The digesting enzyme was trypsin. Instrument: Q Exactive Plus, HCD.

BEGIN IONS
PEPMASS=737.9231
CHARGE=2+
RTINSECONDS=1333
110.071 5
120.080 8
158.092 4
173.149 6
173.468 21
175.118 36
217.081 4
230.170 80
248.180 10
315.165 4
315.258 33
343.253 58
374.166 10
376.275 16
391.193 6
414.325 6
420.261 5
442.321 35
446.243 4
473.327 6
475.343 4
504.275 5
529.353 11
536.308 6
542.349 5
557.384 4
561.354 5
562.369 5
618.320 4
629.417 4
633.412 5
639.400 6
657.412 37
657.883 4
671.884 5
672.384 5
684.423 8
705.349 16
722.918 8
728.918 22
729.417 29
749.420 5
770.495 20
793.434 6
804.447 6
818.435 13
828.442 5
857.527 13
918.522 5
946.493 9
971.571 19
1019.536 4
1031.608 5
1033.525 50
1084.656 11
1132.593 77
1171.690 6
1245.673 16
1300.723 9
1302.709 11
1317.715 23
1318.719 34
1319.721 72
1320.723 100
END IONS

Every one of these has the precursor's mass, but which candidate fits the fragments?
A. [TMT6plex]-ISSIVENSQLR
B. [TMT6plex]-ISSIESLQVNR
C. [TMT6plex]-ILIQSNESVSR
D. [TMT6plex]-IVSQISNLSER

Final answer: D, [TMT6plex]-IVSQISNLSER.

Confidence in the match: 99%
Fragment matches:
158.09 y1-NH3
175.12 y1
217.08 int. SE
230.17 whole tag
315.17 int. VSQ
315.26 a1
343.25 b1
374.17 y3-NH3
391.19 y3
414.33 a2
442.32 b2
504.28 y4
529.35 b3
618.32 y5
629.42 a4
639.40 b4-H2O
657.41 b4
705.35 y6
728.92 parent-H2O^2+
729.42 parent-NH3^2+
770.50 b5
818.44 y7
857.53 b6
946.49 y8
971.57 b7
1033.53 y9
1084.66 b8
1132.59 y10
1171.69 b9
1300.72 b10